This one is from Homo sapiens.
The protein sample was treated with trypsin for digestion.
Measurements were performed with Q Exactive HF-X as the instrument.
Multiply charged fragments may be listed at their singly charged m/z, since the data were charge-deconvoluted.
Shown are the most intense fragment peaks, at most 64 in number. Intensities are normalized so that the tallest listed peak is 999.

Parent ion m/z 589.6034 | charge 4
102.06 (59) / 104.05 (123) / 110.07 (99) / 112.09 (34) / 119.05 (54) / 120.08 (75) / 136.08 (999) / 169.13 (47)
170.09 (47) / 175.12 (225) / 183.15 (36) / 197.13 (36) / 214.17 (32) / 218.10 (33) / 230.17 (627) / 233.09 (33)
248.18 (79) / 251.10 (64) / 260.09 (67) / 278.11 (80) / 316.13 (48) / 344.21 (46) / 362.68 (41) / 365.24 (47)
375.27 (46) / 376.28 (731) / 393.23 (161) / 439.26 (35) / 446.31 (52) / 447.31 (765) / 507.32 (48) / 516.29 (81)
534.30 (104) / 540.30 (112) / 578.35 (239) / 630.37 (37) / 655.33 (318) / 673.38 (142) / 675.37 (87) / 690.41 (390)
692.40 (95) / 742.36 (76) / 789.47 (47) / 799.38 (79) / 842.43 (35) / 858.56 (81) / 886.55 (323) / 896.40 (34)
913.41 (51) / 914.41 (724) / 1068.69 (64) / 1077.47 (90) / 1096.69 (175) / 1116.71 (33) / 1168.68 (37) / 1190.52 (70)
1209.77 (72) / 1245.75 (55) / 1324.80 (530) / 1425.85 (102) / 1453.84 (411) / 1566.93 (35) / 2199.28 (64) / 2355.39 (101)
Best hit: [+229.1629]-NANK[+229.1629]PLLDEIVPVYRR, almost certain, 99%
Mods: a TMT 6/10/11-plex tag on the N-terminus and a TMT 6/10/11-plex tag on K4 | Calculated monoisotopic mass: 2354.3840 Da | Mass error: +0.2 ppm | Backbone bonds with an ion: 9 of 15 | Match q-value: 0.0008 | Organism: Homo sapiens | Order not shown by the fragments: A2-K4, P5-L6, P12-R15
Peak assignments: {"175.12": "y1", "690.41": "y5", "789.47": "y6", "344.21": "b1", "886.55": "b4", "1096.69": "b6", "1209.77": "b7", "1324.80": "b8", "1453.84": "b9", "1566.93": "b10", "673.38": "y5-NH3", "858.56": "a4", "1068.69": "a6", "1425.85": "a9", "2355.39": "prec", "439.26": "internal-PLLD", "516.29": "internal-PVYR", "102.06": "imm(E)", "112.09": "imm(R-NH3)", "136.08": "imm(Y)", "230.17": "intact tag"}